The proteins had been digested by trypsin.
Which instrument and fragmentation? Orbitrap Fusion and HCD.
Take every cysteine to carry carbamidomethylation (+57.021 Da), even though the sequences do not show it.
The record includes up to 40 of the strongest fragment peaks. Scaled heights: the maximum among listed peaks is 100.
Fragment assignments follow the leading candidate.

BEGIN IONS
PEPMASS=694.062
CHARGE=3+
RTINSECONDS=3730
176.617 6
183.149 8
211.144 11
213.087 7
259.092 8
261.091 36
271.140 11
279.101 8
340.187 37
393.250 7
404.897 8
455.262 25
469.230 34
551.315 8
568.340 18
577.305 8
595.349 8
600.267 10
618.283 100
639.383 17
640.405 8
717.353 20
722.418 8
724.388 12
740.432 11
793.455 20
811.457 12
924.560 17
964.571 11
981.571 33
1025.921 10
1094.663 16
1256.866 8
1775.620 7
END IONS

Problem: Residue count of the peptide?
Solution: 21 residues in total.

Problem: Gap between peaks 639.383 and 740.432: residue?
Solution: The separation is 101.049, consistent with threonine (T) at residue mass 101.048.

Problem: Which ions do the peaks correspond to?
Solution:
183.149 → int(PL-CO)
211.144 → int(PL)
259.092 → int(EE)
261.091 → y2-H2O
271.140 → b3
279.101 → y2
340.187 → int(PLE)
455.262 → b5
469.230 → int(PLEE)
551.315 → b6-NH3
568.340 → b6
600.267 → y5-H2O
618.283 → y5
639.383 → b7
717.353 → y6
722.418 → b8-H2O
740.432 → b8
793.455 → b9-H2O
811.457 → b9
924.560 → b10
981.571 → b11
1094.663 → b12

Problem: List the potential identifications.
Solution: AAQLAIATALGLLGVVPLEEM
Conf.: near certain, 99%

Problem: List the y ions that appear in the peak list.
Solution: y2, y5 and y6.

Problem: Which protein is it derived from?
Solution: Arginine--tRNA ligase (argS, A0A0D8FYN6), residues 520 to 540.

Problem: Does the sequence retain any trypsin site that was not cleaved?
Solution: No, none.

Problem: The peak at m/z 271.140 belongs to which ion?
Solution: At m/z 271.140: b3, corresponding to the first 3 residues (AAQ), charge 1+.